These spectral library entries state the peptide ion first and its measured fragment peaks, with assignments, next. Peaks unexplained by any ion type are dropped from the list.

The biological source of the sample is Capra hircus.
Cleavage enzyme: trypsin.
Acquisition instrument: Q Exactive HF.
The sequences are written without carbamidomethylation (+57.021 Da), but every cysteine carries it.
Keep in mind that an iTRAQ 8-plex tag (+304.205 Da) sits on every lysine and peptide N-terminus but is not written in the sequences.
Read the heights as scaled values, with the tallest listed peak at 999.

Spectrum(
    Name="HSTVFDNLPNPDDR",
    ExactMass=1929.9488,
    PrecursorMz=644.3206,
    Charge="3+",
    masses=np.array([110.071,175.119,221.638,256.149,265.154,290.146,306.672,315.677,356.208,414.273,442.268,485.197,496.261,502.227,713.321]),
    heights=np.array([558,523,573,175,172,455,453,244,123,337,999,137,246,244,655]),
    annotation=["immonium H","y1","b1²⁺","b2-H2O²⁺","b2²⁺","y2","b3-H2O²⁺","b3²⁺","b4-H2O²⁺","a1","b1","y4-NH3","b6²⁺","y4","y6"]
)
Match probability: 0.99

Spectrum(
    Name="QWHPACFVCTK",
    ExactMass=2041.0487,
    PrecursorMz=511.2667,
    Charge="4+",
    masses=np.array([101.071,110.071,133.043,169.097,235.120,305.208,324.145,329.128,378.706,427.233,433.267,451.314,462.751,476.197,542.767,552.362,591.351,616.299,619.347,712.394,728.403,756.404]),
    heights=np.array([54,809,864,262,54,165,55,444,907,243,524,576,999,55,799,356,192,88,481,232,283,847]),
    annotation=["immonium Q","immonium H","immonium C(cam)","internal PA","internal HP","cleaved tag","internal WH","internal PAC","b3²⁺","b4²⁺","b1","y1","b5²⁺","internal PACF","b6²⁺","y2","a2","b7²⁺","b2","y3","a3","b3"]
)
Match probability: 0.99

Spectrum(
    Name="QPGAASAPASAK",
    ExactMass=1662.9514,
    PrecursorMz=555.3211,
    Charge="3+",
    masses=np.array([101.071,155.082,169.097,256.129,380.236,389.242,405.273,433.267,451.314,522.350,587.341,609.383,658.376,680.423,729.419,777.472,798.439,816.448]),
    heights=np.array([46,71,184,57,40,56,65,999,206,103,121,198,95,107,83,147,85,58]),
    annotation=["immonium Q","internal PG","internal AP","internal SAP","y5-H2O²⁺","y5²⁺","a1","b1","y1","y2","b3","y3","b4","y4","b5","y5","b6-H2O","b6"]
)
Match probability: 0.99